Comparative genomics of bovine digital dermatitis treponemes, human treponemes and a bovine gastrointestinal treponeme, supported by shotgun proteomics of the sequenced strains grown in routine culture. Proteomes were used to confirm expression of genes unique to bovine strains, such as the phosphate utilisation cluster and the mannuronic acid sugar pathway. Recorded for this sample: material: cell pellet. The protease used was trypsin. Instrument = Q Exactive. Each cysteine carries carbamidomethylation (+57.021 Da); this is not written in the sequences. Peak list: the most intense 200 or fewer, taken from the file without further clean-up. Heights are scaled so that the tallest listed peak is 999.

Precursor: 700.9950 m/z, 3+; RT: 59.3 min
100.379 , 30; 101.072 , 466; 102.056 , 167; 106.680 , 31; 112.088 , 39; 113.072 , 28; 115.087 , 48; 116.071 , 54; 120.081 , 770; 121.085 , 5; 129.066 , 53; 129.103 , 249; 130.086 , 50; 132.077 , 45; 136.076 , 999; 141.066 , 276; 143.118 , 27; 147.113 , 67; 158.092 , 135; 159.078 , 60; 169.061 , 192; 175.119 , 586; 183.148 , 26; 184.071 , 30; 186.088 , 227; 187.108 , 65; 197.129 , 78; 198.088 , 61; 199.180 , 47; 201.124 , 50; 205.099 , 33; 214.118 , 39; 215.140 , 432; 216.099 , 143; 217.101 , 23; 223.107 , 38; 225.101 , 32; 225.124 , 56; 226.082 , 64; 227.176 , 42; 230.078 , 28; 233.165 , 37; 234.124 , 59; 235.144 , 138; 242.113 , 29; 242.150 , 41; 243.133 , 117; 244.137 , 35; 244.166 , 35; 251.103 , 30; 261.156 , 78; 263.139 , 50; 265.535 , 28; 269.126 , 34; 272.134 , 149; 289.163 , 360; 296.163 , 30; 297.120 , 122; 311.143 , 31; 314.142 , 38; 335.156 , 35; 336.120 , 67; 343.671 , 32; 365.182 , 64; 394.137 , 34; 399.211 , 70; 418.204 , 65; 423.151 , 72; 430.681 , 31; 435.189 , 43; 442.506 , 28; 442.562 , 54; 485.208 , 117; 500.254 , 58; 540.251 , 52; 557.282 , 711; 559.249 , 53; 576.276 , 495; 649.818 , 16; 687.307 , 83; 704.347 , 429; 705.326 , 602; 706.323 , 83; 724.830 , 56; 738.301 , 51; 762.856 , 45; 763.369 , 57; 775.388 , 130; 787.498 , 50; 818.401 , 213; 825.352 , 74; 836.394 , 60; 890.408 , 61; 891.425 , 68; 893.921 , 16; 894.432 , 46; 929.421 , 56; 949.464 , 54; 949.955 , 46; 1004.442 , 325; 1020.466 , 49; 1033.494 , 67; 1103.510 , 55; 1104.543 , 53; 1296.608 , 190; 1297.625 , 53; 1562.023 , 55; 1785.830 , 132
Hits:
#1 ELASYGDVYVNDAFGTAH(ox)R (likely, 75%)
What each peak is: a1 102.056, imm. R-NH3 112.088, imm. F 120.081, imm. F 13C 121.085, imm. Y 136.076, AS-H2O internal 141.066, y1-NH3 158.092, AS internal 159.078, y1 175.119, VN internal 214.118, a2 215.140, SY-CO internal 223.107, b2-H2O 225.124, ND internal 230.078, VY-CO internal 235.144, b2 243.133, b2 13C 244.137, SY internal 251.103, VY internal 263.139, b3-H2O 296.163, y2-NH3 311.143, YGD internal 336.120, y6-H2O 2+ 343.671, y3 399.211, SYGD internal 423.151, YGDV internal 435.189, y4 500.254, y5-NH3 540.251, y5 557.282, y6-NH3 687.307, y6 704.347, y7 775.388, y8 890.408, y9 1004.442, y10 1103.510